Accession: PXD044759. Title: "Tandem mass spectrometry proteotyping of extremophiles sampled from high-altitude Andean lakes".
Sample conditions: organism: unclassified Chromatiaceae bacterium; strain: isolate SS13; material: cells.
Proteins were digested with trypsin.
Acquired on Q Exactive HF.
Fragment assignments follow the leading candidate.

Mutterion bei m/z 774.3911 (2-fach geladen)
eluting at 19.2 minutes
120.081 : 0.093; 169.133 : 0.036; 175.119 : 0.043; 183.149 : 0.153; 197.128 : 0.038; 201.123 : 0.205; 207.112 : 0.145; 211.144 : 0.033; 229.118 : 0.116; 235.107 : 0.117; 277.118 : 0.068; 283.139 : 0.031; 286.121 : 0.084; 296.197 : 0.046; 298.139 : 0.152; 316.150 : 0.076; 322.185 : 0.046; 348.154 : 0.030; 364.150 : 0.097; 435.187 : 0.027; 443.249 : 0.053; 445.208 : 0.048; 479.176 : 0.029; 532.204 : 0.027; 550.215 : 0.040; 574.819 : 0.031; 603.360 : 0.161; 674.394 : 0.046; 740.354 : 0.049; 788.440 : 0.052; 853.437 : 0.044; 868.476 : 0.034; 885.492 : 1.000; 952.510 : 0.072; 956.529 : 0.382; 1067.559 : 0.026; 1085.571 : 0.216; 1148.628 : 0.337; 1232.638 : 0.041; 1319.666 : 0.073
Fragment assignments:
175.119  y1 +R
322.185  y2 +F
603.360  y5 +PAI
674.394  y6 +A
788.440  y7 +N
885.492  y8 +P
443.249  y8++
956.529  y9 +A
1085.571  y10 +E
1232.638  y11 +F
1319.666  y12 +S
229.118  b2 +DI
316.150  b3 +S
1067.559  y10-H2O
298.139  b3-H2O
445.208  b4-H2O
201.123  a2
207.112  int. SF-CO
235.107  int. SF
277.118  int. FE
283.139  int. APN
348.154  int. FEA
364.150  int. SFE
435.187  int. SFEA
120.081  imm. F
Best candidate: DISFEAPNAPAIFR
Match confidence: firm
Modified residues: none | Mass error: -6.7 ppm | Explained intensity: 76% | Order taken from the database: D1-I2, P10-I12